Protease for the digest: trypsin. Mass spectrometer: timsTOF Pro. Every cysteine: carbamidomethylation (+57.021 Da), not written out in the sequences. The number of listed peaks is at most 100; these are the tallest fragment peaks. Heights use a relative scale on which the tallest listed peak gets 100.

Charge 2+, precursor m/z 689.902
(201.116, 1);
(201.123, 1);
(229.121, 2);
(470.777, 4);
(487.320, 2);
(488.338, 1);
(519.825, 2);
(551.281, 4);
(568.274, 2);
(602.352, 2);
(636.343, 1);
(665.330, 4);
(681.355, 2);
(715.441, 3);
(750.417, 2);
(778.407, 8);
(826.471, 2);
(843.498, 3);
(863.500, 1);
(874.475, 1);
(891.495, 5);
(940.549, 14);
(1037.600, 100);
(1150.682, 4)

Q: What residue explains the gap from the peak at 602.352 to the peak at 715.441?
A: Spacing 113.089 -> leucine or isoleucine (L/I), residue mass 113.084.

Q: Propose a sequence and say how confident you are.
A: EIVPPQLDNLLK, probable, 95%

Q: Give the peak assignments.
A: 201.123 = internal-LD-CO | 229.121 = internal-LD | 470.777 = y8++ | 487.320 = y4 | 551.281 = internal-PPQLD | 568.274 = internal-PQLDN | 602.352 = y5 | 665.330 = internal-PPQLDN | 681.355 = internal-PQLDNL | 715.441 = y6 | 826.471 = y7-NH3 | 843.498 = y7 | 874.475 = b8-H2O | 940.549 = y8 | 1037.600 = y9

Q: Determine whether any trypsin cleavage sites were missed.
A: Zero missed sites.

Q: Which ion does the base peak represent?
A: m/z 1037.600, ion y9, the last 9 residues (PPQLDNLLK), charge 1+.